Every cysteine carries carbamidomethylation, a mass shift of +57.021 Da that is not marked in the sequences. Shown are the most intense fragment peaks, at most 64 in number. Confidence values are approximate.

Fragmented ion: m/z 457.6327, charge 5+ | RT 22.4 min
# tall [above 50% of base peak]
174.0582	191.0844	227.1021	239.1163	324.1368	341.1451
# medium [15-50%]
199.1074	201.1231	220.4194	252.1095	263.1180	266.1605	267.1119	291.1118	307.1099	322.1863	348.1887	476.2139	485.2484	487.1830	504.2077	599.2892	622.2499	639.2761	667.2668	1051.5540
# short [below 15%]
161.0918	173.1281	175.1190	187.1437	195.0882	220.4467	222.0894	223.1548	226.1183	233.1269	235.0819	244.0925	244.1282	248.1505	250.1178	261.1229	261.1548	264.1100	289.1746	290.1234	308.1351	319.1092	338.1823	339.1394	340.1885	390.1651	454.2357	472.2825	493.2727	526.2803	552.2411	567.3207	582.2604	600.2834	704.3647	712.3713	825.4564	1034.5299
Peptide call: YPENYLSTHKPELLNHSNK [99%]
Modified residues: none | Formula: C102H154N28O32 | Protein match: Parasitophorous vacuolar protein 2 (PF3D7_1226900, Q8I5E9) | Protein positions: 409-427 | Organism: Plasmodium falciparum | Measured neutral mass: 2283.127 Da | Order not shown by the fragments: Y1-P2, L6-K10, P11-E12, N18-K19
Fragment assignments: 233.1269 a2, 244.1282 y2-NH3, 261.1229 b2, 261.1548 y2, 339.1394 internal-NHS, 340.1885 internal-PEL, 341.1451 internal-PEN, 348.1887 y3, 390.1651 b3, 476.2139 a4, 485.2484 y4, 487.1830 b4-NH3, 504.2077 b4, 526.2803 y9 2+, 582.2604 y5-NH3, 599.2892 y5, 639.2761 a5, 667.2668 b5, 712.3713 y6, 825.4564 y7, 1034.5299 y9-NH3, 1051.5540 y9

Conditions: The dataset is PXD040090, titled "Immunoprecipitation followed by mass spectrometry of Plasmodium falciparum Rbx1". Sample organism: Plasmodium falciparum 3D7. Proteolysis was carried out with trypsin. The instrument was Q Exactive HF, and the fragmentation method was HCD.